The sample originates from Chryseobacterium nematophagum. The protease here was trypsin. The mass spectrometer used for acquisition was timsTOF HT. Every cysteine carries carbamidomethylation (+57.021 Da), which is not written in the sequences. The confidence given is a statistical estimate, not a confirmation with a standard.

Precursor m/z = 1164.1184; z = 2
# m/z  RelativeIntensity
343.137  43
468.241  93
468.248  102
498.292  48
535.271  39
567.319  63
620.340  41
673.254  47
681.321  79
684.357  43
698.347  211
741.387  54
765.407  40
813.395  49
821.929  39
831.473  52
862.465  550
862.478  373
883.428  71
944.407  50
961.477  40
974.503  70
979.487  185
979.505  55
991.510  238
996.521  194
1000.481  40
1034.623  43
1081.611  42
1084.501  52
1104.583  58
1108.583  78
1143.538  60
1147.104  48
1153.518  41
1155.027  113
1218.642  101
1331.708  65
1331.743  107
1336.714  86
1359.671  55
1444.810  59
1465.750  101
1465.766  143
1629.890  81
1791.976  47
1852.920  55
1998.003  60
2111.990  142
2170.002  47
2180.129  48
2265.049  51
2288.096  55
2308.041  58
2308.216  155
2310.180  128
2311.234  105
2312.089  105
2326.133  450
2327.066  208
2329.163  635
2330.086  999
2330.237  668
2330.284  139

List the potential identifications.
GNGNLEIANILNLEPPTVGTYK (secure, 99%)

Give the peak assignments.
b4	343.137
y4	468.248
y5	567.319
b7-NH3	681.321
b7	698.347
y7	765.407
y8	862.465
b9	883.428
b10-NH3	979.487
y9	991.510
b10	996.521
y10	1104.583
y11	1218.642
y12	1331.708
b13	1336.714
y13	1444.810
b14	1465.766
y15	1629.890

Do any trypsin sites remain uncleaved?
None.

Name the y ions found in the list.
y4, y5, y7, y8, y9, y10, y11, y12, y13 and y15.

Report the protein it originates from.
DNA-binding response regulator (D1632_06150, A0A3M7LAK0), residues 160 to 181 (shared; other genes: 1).

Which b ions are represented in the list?
b4, b7, b9, b10, b13 and b14.